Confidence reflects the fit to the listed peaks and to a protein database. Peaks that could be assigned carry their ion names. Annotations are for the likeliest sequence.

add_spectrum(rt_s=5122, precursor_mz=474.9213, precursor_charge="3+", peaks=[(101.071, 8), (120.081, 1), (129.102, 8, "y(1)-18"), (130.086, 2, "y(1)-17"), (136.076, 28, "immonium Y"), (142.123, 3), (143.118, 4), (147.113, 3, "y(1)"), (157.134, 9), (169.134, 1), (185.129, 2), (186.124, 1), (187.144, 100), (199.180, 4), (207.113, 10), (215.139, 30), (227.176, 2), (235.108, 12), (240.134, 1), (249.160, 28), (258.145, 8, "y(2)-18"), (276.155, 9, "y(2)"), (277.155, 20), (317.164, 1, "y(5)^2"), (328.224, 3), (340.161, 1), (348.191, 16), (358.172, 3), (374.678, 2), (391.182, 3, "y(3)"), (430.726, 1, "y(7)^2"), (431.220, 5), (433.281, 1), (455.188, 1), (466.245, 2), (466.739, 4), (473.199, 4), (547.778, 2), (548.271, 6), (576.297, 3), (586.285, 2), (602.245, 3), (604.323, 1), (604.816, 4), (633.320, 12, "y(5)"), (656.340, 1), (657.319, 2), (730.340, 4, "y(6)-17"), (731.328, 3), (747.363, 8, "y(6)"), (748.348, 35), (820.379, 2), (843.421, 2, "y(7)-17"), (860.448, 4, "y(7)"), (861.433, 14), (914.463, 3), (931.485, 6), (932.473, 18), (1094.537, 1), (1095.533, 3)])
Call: YGKITINLEDEK
Confidence in the match: 0.99
Mods: none
Chemical formula: C63H103N15O22
Intensity explained: 19%
Bond coverage: 6 of 11
From protein: Superantigen-like protein SSL7 (TMSFP482_03710, A0A5S9C380)

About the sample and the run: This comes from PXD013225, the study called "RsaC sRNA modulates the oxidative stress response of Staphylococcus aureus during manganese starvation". The sample under study is from Staphylococcus aureus. Recorded for this sample: material: cytoplasmic proteins; method: label-free nanoLC-MS/MS. enzyme=trypsin.